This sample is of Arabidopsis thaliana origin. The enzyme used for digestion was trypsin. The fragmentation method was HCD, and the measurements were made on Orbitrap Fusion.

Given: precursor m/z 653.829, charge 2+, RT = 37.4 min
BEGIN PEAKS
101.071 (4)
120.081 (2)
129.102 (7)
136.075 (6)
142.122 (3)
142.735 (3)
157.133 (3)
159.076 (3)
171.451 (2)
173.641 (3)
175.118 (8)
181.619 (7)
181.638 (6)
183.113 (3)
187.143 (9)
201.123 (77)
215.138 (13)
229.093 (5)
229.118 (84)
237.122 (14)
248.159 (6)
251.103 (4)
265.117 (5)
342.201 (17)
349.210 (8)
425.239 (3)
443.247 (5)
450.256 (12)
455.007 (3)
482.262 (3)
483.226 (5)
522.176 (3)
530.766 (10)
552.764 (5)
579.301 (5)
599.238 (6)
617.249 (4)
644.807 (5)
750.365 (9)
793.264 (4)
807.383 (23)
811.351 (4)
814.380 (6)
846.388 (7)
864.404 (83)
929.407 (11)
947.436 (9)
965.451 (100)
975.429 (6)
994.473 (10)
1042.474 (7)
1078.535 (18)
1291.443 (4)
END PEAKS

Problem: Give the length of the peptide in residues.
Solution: 13 residues long.

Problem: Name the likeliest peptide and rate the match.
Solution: DLLTGGGNETTTK
Confidence in the match: 99%

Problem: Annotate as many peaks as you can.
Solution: 129.102 y1-H2O, 159.076 TG internal, 187.143 LT-CO internal, 201.123 a2, 215.138 LT internal, 229.093 GGN internal, 229.118 b2, 248.159 y2, 342.201 b3, 349.210 y3, 425.239 b4-H2O, 443.247 b4, 450.256 y4, 482.262 b5-H2O, 483.226 y10^2, 530.766 y11-H2O^2, 579.301 y5, 750.365 y7, 807.383 y8, 846.388 y9-H2O, 864.404 y9, 947.436 y10-H2O, 965.451 y10, 1042.474 b11-NH3, 1078.535 y11

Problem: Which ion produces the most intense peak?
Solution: m/z 965.451 corresponds to y10, i.e. the last 10 residues (TGGGNETTTK), charge 1+.